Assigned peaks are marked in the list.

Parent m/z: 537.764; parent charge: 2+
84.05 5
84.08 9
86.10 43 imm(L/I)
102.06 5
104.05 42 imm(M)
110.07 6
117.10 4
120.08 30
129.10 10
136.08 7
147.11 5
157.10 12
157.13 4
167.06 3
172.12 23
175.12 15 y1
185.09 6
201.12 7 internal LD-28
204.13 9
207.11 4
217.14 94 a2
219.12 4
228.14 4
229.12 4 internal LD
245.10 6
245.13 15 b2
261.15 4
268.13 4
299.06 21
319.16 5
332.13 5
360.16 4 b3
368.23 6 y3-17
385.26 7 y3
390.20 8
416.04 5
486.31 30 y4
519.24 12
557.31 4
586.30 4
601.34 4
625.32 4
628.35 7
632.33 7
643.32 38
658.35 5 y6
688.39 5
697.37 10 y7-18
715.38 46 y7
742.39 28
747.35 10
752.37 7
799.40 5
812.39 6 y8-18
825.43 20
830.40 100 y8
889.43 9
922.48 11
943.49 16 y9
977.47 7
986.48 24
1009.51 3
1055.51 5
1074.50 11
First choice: MLDGGDTPLR, near certain
Mods: none; Chemical formula: C44H75N13O16S; Theoretical neutral mass: 1073.5175 Da; Backbone bonds with an ion: 7 of 9; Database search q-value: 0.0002; Residues whose order the peaks leave open: G5-D6, P8-L9

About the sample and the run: The sample was taken from Enterobacter cloacae. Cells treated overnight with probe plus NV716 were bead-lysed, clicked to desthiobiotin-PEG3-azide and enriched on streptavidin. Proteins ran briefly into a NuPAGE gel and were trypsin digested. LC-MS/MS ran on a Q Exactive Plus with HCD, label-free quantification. Sample conditions: strain: ATCC 23355; material: cell lysate; extract: streptavidin enrichment of click-labelled proteins. Enzyme: trypsin. Instrument for these spectra: Q Exactive Plus. Note that fragments of known charge are reported as if singly charged.